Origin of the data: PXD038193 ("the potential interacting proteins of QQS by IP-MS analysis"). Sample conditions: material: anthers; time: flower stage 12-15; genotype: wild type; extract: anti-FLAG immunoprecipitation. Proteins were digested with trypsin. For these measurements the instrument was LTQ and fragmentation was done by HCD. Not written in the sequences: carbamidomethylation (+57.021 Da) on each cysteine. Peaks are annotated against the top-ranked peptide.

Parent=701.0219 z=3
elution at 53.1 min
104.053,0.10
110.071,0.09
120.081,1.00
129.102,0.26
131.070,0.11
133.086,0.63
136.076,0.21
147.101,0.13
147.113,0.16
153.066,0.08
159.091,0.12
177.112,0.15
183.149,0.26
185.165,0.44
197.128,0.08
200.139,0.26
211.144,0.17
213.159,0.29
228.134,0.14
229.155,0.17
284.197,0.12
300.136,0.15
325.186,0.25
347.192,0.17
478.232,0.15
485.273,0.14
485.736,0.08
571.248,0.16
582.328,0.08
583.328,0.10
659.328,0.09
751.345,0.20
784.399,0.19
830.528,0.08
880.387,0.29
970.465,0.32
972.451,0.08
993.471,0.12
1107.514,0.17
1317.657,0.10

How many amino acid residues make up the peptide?
Peptide length = 19 residues.

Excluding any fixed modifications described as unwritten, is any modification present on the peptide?
No.

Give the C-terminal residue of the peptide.
Lysine, i.e. K.

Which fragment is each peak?
147.11: y(1) +K, 347.19: y(3) +AE, 478.23: y(4) +M, 751.35: y(6) +CL, 880.39: y(7) +E, 993.47: y(8) +I, 1107.51: y(9) +N, 1317.66: y(11) +PL, 659.33: y(11)++, 213.16: b(2) +VL, 485.27: b(5) +SAN, 582.33: b(6) +P, 784.40: b(8) +MA, 129.10: y(1)-H2O, 185.17: a(2), 300.14: int(PMA), 325.19: int(PLN), 104.05: imm. M

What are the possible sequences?
VLSANPMAPLNIECLMAEK
Estimated probability: 99%